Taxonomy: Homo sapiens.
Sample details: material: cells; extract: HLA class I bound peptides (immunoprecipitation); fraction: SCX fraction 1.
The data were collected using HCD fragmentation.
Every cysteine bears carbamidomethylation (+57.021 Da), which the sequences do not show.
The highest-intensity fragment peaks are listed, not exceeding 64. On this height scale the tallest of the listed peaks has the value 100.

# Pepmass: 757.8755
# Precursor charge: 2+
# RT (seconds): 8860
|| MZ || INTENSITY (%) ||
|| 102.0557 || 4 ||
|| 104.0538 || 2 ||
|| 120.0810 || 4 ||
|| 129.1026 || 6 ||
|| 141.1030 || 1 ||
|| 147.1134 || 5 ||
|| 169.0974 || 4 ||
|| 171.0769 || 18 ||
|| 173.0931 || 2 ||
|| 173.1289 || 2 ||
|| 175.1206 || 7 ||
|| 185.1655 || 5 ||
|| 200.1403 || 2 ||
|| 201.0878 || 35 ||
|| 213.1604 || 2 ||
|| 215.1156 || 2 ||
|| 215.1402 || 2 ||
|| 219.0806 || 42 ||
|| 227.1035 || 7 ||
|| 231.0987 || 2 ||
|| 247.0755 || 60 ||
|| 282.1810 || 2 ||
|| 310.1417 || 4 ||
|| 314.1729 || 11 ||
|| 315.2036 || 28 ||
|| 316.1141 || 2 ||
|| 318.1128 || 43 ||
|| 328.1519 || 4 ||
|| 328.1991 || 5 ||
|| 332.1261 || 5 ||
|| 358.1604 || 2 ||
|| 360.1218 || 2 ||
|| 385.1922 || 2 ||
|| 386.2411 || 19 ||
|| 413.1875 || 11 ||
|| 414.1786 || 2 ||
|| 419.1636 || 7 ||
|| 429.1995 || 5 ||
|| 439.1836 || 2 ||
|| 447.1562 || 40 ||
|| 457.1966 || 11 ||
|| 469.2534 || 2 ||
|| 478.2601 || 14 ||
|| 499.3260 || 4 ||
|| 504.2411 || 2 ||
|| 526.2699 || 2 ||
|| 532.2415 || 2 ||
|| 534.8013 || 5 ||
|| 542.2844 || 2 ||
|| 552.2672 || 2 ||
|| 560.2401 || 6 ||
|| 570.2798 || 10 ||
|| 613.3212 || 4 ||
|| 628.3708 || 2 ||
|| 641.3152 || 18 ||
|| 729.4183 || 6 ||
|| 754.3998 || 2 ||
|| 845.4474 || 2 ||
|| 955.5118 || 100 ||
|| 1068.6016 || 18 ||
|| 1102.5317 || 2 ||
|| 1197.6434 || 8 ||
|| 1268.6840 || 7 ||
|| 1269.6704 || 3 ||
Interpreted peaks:
147.1134,y_1
315.2036,y_3
386.2411,y_4
499.3260,y_5
628.3708,y_6
729.4183,y_7
955.5118,y_9
478.2601,y_9++
1068.6016,y_10
534.8013,y_10++
1197.6434,y_11
1268.6840,y_12
247.0755,b_2
318.1128,b_3
447.1562,b_4
560.2401,b_5
129.1026,y_1-H2O
200.1403,y_2-H2O
469.2534,y_9-H2O++
219.0806,a_2
419.1636,a_4
532.2415,a_5
141.1030,internal-AP-CO
169.0974,internal-AP
173.0931,internal-AQ(+0.98)-CO
201.0878,internal-AQ(+0.98)
227.1035,internal-PE
231.0987,internal-ET
282.1810,internal-IAP
310.1417,internal-PET-H2O
314.1729,internal-AQ(+0.98)L
328.1519,internal-PET
332.1261,internal-MAQ(+0.98)
457.1966,internal-PETE
570.2798,internal-PETEI
641.3152,internal-PETEIA
102.0557,E immonium
104.0538,M immonium
Match: DMAQ(+0.98)LPETEIAPAK
Assignment confidence: 0.99
Modified residues: deamidation on Q4
Elemental formula: C65H107N15O24S
Share of listed intensity explained: 85%
Protein: Microtubule-associated protein 4 (MAP4, P27816)
Measured neutral mass: 1513.736 Da
Residues whose order the peaks leave open: D1-M2, P6-E7, P12-A13